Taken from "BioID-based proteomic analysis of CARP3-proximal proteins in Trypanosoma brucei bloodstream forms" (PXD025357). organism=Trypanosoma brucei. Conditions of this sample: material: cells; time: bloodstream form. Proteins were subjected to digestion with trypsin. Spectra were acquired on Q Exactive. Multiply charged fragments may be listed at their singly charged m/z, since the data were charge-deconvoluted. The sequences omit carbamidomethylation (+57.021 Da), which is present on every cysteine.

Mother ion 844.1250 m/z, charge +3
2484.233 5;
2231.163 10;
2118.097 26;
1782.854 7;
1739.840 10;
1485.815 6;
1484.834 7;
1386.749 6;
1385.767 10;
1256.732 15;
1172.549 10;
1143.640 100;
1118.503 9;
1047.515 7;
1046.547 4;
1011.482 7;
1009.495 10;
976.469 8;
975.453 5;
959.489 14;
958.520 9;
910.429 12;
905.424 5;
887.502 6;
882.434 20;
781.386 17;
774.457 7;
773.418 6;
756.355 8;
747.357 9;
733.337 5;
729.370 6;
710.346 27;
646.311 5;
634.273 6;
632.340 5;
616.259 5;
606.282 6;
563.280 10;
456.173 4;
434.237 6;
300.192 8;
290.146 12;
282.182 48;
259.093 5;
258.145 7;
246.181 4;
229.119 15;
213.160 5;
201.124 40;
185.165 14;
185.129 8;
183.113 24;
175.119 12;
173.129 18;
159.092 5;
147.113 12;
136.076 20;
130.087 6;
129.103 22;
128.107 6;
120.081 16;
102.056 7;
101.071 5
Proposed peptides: {"VTVISGSSSEVVELPSNAGLTDLKK": 0.90}
Modifications: none
Error: -0.2 ppm
Bond coverage: 8 of 24
Protein: Putative enoyl-CoA reductase (ENCR, Q57ZC7)
Protein positions: 3-27
Neutral mass: 2529.353 Da
Stretches of unproven order: V1-T2, S5-V11, P15-K24
Matched peaks:
2484.233 5 ?;
2231.163 10 y22+;
2118.097 26 y21+;
1782.854 7 ?;
1739.840 10 ?;
1485.815 6 ?;
1484.834 7 y14+;
1386.749 6 ?;
1385.767 10 y13+;
1256.732 15 y12+;
1172.549 10 ?;
1143.640 100 y11+;
1118.503 9 ?;
1047.515 7 ?;
1046.547 4 b11+;
1011.482 7 ?;
1009.495 10 ?;
976.469 8 ?;
975.453 5 ?;
959.489 14 ?;
958.520 9 ?;
910.429 12 ?;
905.424 5 ?;
887.502 6 ?;
882.434 20 ?;
781.386 17 ?;
774.457 7 ?;
773.418 6 ?;
756.355 8 ?;
747.357 9 ?;
733.337 5 ?;
729.370 6 ?;
710.346 27 ?;
646.311 5 ?;
634.273 6 ?;
632.340 5 ?;
616.259 5 ?;
606.282 6 ?;
563.280 10 ?;
456.173 4 ?;
434.237 6 ?;
300.192 8 b3+;
290.146 12 ?;
282.182 48 b3-H2O+;
259.093 5 ?;
258.145 7 int(ISG);
246.181 4 ?;
229.119 15 int(EV);
213.160 5 int(VI);
201.124 40 b2+;
185.165 14 int(VI-CO);
185.129 8 ?;
183.113 24 b2-H2O+;
175.119 12 ?;
173.129 18 a2+;
159.092 5 ?;
147.113 12 y1+;
136.076 20 ?;
130.087 6 y1-NH3+;
129.103 22 y1-H2O+;
128.107 6 ?;
120.081 16 ?;
102.056 7 Imm-E;
101.071 5 ?